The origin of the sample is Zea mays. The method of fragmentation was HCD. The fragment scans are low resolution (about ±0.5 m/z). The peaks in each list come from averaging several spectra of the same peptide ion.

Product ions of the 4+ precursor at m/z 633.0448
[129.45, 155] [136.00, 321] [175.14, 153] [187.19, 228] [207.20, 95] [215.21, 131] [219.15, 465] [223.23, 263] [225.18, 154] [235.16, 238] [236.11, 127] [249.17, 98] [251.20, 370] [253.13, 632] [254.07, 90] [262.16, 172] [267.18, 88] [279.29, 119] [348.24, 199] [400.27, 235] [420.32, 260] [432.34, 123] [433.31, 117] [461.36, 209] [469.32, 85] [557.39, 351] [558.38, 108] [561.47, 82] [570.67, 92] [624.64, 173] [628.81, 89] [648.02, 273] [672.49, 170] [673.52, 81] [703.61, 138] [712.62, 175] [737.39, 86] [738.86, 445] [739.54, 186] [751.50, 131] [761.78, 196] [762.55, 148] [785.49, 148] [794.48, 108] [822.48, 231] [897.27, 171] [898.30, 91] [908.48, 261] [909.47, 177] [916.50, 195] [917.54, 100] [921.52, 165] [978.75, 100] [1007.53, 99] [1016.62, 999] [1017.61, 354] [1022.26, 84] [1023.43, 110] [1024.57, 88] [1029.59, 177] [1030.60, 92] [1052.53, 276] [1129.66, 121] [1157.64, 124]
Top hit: DHFSSYGNVVEHQIMLDHSTGR
Certainty: very high, 99%
Modified residues: none
Theoretical neutral mass: 2528.1503 Da
Matched intensity: 44%
Backbone bonds with an ion: 18 of 21
Stretches of unproven order: D1-H2, S19-G21
Ions assigned: 253.13 (b2); 557.39 (y5); 136.00 (immonium Y); 648.02 (y11^2); 908.48 (b8); 420.32 (y4); 235.16 (b2-H2O); 400.27 (b3); 916.50 (y8); 909.47 (b8 isotope); 1029.59 (y9); 712.62 (y12^2); 897.27 (y16^2); 672.49 (y6); 225.18 (a2); 175.14 (y1); 785.49 (y7); 215.21 (y2-NH3); 1157.64 (y10); 794.48 (b7); 558.38 (y5 isotope); 978.75 (y17^2); 917.54 (y8 isotope); 1007.53 (b9); 1030.60 (y9 isotope); 628.81 (p-H2O^4); 737.39 (b6); 469.32 (b4-H2O); 1022.26 (y18^2); 673.52 (y6 isotope)